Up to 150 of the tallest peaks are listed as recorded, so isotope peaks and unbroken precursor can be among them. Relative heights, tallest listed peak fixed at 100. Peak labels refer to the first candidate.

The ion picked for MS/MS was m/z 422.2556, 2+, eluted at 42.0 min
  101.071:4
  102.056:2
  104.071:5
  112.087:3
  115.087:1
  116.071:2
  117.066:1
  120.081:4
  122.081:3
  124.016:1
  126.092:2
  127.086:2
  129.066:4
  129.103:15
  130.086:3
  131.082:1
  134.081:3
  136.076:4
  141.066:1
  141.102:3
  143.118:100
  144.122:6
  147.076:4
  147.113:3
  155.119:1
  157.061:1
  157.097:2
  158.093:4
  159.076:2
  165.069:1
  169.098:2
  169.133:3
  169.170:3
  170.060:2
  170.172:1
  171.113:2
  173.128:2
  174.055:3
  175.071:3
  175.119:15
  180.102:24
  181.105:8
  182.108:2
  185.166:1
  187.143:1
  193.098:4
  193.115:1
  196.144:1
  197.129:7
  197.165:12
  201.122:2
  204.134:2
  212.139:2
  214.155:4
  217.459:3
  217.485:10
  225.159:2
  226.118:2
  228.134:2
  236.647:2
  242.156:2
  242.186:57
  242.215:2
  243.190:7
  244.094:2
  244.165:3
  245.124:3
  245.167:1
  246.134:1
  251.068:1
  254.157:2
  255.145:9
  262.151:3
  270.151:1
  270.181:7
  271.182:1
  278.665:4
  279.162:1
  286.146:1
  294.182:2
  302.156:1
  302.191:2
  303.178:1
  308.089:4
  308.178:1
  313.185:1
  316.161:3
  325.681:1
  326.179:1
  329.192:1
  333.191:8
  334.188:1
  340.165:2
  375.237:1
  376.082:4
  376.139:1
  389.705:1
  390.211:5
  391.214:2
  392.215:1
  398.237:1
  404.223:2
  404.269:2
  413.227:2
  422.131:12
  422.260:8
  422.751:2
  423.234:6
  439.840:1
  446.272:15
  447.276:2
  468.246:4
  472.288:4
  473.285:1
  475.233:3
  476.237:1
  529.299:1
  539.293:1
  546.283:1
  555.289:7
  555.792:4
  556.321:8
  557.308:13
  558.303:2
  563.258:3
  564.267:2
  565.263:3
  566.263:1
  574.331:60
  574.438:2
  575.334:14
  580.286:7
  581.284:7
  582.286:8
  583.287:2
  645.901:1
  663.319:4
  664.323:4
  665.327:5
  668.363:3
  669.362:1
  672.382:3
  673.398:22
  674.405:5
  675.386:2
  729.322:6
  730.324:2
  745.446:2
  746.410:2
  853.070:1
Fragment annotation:
y_1 +R: 175.12
y_2 +S: 262.15
y_3 +A: 333.19
y_4 +I: 446.27
y_5 +Q: 574.33
y_6 +V: 673.40
b_1 +[Carbamidomethyl]-L: 171.11
b_2 +V: 270.18
b_3 +Q: 398.24
y_1-NH3: 158.09
y_2-NH3: 245.12
y_3-NH3: 316.16
y_5-H2O: 556.32
y_5-NH3: 557.31
y_5-H2O²⁺: 278.67
a_1: 143.12
a_2: 242.19
int AS-CO: 131.08
int AS-H2O: 141.07
int AS: 159.08
int VQ: 228.13
int QIA: 313.19
Q immonium: 101.07
R-NH3 immonium: 112.09
a_1 13C: 144.12
a_2 13C: 243.19
b_2 13C: 271.18
y_4 13C: 447.28
y_5 13C: 575.33
y_6 13C: 674.41
Top candidate: [Carbamidomethyl]-LVQIASR
P(correct): 85%
Lower-ranked matches: n/a
Modified residues: carbamidomethylation on the N-terminus; Elemental formula: C36H66N12O11; Calculated mass: 842.4974 Da; Precursor mass error: -0.9 ppm; Explained intensity: 50%; Source protein: Heterogeneous nuclear ribonucleoprotein U-like protein 2 (HNRNPUL2, Q1KMD3); Location: 522-528; Organism: Homo sapiens; Order not fixed by the main ion series: none

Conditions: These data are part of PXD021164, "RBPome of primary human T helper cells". The sample material stems from Homo sapiens. The study maps RNA-binding proteins (the RBPome) of primary T helper cells by UV crosslinking followed by oligo-dT RNA interactome capture and orthogonal organic phase separation. This human RNA interactome capture subset compares UV-crosslinked with non-crosslinked CD4+ T cell blasts cultured under TH0 conditions from separate donors, plus one induced regulatory T cell sample. The sample: material: CD4+ T helper cells (TH0 culture); treatment: UV crosslinking; extract: oligo-dT RNA interactome capture eluate, RNase treated. The digesting enzyme was trypsin. Spectra were recorded on Q Exactive HF using HCD fragmentation.